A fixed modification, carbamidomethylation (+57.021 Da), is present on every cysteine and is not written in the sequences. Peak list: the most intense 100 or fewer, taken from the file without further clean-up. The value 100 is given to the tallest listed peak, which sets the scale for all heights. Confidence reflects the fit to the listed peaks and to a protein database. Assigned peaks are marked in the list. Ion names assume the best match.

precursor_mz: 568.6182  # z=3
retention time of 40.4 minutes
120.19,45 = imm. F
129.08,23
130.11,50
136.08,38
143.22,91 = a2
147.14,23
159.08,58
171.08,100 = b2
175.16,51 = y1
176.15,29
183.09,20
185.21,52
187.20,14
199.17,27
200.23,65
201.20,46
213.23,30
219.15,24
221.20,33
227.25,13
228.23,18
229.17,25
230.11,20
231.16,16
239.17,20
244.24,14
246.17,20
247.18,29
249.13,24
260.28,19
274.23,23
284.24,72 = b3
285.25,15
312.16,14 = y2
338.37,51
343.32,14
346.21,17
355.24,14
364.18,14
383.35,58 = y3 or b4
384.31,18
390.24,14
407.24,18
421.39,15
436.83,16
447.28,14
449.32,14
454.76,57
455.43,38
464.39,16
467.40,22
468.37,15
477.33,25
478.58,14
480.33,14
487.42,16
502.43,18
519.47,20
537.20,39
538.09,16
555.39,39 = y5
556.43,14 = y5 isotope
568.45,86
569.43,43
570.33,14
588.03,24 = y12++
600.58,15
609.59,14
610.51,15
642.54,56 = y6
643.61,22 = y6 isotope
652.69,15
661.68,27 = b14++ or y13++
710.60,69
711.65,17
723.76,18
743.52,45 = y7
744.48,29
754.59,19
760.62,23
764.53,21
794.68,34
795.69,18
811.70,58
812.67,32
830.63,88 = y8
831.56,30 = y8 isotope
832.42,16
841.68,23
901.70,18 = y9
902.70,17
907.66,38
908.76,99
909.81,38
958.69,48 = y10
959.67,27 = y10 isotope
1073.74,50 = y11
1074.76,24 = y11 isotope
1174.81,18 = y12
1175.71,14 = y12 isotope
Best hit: GLLVFTDGASTSGN(+0.98)AHR
Estimated probability: 0.90
Mods: deamidation on N14
Calculated mass: 1702.8275 Da
Backbone bonds with an ion: 12 of 16
Measured neutral mass: 1702.833 Da
Residues whose order the peaks leave open: G1-L2, V4-F5, G13-A15

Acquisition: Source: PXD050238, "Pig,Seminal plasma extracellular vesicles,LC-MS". Sampled organism(s): Sus scrofa domesticus. Digestion of the proteins employed trypsin. The peptide ions were fragmented by HCD; the mass spectrometer was Orbitrap Fusion. Fragment masses are of low resolution, good to about 0.5 m/z.